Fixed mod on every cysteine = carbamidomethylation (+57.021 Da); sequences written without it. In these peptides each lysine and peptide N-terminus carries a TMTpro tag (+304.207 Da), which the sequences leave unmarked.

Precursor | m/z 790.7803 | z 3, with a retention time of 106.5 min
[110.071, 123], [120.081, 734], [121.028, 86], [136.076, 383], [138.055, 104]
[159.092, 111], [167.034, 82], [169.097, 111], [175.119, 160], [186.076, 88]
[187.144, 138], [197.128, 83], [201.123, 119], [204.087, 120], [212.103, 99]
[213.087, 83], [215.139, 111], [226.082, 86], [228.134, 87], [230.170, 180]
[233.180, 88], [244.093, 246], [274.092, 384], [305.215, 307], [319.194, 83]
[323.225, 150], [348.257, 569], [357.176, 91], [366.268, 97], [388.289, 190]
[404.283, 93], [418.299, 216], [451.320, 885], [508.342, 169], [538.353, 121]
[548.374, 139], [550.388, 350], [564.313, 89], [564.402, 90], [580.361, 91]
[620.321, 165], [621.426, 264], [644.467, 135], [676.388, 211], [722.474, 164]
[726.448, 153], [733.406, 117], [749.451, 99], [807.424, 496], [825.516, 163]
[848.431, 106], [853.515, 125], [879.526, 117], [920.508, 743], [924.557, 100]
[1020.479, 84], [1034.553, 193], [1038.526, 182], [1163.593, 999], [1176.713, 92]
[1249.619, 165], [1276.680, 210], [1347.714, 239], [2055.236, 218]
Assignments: {"y1": 451.320, "y2": 550.388, "y3": 621.426, "y4": 722.474, "y5": 853.515, "y6": 924.557, "b1": 418.299, "b3": 676.388, "b4": 807.424, "b5": 920.508, "b6": 1034.553, "b7": 1163.593, "b8": 1276.680, "b9": 1347.714, "int. INE": 357.176, "tag ion": 305.215}
Leading candidate: LEEMINELAVAMTAVK (near certain, 99%)
Mods: only the fixed ones
Monoisotopic mass: 2369.3195 Da
Bond coverage: 14 of 15
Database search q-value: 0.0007
Neutral mass: 2369.319 Da
Residues the ladder does not order: none

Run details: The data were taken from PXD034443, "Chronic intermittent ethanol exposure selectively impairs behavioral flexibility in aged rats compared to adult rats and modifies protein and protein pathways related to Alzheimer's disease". Species sampled: Rattus norvegicus. Recorded for this sample: material: hippocampus; time: aged (70 weeks old at start); tmt mix: ethanol gavage and water gavage rats; fraction: 19. The peptides result from digestion with trypsin. The peptides were measured on Q Exactive HF.